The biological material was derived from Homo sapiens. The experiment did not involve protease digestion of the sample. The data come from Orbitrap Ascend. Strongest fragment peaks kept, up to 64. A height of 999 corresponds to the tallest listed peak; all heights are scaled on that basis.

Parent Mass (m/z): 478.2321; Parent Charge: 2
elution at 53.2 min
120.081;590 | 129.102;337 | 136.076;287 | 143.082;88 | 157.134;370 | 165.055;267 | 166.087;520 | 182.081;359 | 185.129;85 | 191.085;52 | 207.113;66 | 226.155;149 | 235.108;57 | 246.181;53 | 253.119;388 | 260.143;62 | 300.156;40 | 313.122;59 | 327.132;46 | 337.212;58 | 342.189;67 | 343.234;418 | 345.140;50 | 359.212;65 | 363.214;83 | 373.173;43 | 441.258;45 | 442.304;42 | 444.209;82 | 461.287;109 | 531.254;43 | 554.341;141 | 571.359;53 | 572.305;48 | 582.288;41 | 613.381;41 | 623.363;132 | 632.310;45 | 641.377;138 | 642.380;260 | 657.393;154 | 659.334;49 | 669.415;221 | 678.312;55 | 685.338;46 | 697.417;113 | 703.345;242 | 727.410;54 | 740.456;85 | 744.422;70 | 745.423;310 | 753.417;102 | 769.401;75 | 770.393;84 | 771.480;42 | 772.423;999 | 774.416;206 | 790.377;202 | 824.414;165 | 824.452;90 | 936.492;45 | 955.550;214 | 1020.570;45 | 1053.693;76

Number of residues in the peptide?
The peptide is 9 residues long.

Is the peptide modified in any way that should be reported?
No reportable modification.

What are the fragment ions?
166.09,y1 +F
253.12,y2 +S
824.41,y8
260.14,b2 +MK
359.21,b3 +V
632.31,b6 +GDT
703.35,b7 +A
790.38,b8 +S
235.11,y2-H2O
678.31,y7-H2O
342.19,b3-NH3
685.34,b7-H2O
345.14,internal GDTA
373.17,internal VGDT
120.08,immonium F

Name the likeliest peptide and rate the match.
MKVGDTASF [high]

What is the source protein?
Integrin beta-6 (ITGB6, P18564), residues 409 to 417.

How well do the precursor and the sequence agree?
+1.7 ppm, based on a calculated m/z of 478.2313.

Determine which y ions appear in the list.
y1, y2 and y8.